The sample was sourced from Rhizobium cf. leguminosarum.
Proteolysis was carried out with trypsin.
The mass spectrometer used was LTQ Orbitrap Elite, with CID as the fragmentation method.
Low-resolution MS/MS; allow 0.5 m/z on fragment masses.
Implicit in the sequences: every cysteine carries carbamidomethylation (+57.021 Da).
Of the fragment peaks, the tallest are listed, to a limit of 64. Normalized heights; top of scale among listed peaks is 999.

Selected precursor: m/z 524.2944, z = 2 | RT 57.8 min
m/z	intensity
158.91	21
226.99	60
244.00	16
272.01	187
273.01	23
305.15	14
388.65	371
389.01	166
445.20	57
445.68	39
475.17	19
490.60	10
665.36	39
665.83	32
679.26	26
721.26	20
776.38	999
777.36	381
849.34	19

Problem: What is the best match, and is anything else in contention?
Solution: TGIPGFGLSAK (confidence 99%)

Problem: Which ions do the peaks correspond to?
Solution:
- b2, 158.91
- a3, 244.00
- b3, 272.01
- y3, 305.15
- y8^2, 388.65
- y9^2, 445.20
- y5, 475.17
- y7, 679.26
- y8, 776.38
- y8 iso1, 777.36